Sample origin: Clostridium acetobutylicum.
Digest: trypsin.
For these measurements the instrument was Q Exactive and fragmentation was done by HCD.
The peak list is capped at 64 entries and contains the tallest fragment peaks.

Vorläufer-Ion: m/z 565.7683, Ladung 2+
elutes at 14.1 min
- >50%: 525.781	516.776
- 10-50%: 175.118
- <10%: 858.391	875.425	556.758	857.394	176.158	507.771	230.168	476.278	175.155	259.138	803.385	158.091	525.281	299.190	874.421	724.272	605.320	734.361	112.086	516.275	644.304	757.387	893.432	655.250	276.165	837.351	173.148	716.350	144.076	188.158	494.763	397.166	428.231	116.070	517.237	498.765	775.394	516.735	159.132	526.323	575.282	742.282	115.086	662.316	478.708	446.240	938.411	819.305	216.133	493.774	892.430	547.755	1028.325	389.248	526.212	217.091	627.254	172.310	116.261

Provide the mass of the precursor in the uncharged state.
It is 1129.522 Da, since (m/z − 1.00728) × 2 gives that value.

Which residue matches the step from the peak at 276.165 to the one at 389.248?
The match is leucine or isoleucine (L/I): gap 113.083, residue mass 113.084.

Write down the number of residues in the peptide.
The peptide has 7 residues.

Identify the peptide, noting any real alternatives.
(+229.16)-S(+79.97)EESITR 99%

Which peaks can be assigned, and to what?
- prec-H3PO4^2, 516.776
- y_1, 175.118
- prec-H2O^2, 556.758
- intact tag, 230.168
- y_4, 476.278
- y_2-NH3, 259.138
- y_1-NH3, 158.091
- b_4-H2O, 724.272
- y_5, 605.320
- y_6, 734.361
- R-NH3 immonium, 112.086
- b_4-H3PO4, 644.304
- b_5-H3PO4, 757.387
- b_3, 655.250
- y_2, 276.165
- b_5-H2O, 837.351
- y_6-H2O, 716.350
- b_1, 397.166
- b_2-H3PO4, 428.231
- b_4, 742.282
- y_3, 389.248
- b_2, 526.212
- a_3, 627.254